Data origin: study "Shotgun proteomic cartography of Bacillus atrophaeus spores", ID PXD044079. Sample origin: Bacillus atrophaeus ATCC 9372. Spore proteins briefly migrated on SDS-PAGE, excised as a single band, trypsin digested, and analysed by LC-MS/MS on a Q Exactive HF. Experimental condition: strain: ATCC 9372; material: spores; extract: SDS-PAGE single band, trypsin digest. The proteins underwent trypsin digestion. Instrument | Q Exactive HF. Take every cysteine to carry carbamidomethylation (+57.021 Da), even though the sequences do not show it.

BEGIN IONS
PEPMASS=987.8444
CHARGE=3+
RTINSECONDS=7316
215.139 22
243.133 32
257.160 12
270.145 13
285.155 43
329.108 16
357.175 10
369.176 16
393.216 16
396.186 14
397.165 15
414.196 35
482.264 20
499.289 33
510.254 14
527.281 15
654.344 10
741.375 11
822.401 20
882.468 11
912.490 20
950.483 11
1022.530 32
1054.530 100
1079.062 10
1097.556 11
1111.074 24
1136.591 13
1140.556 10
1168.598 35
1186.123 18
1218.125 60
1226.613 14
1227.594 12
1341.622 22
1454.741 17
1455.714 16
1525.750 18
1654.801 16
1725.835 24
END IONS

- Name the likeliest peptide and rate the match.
  1. LENGIVDLPATLAEALDEFKSNEVM(ox)VK | near certain

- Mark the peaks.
  215.139 is a2+; 243.133 is b2+; 270.145 is PAT internal; 285.155 is NGI internal; 357.175 is b3+; 393.216 is y3+; 396.186 is b4-H2O+; 397.165 is b4-NH3+; 414.196 is b4+; 499.289 is a5+; 510.254 is b5-NH3+; 527.281 is b5+; 741.375 is b7+; 822.401 is y7+; 950.483 is y8+; 1022.530 is y19-CH4SO++; 1054.530 is y19++; 1097.556 is y9+; 1111.074 is y20++; 1136.591 is y21-CH4SO++; 1168.598 is y21++; 1186.123 is y22-CH4SO++; 1218.125 is y22++; 1226.613 is y10+; 1341.622 is y11+; 1525.750 is y13+; 1654.801 is y14+; 1725.835 is y15+

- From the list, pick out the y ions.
  y3, y7, y8, y9, y10, y11, y13, y14, y15, y19, y20, y21 and y22.

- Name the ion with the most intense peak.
  That peak, m/z 1054.530, is y19++: the last 19 residues (PATLAEALDEFKSNEVMVK), charge 2+.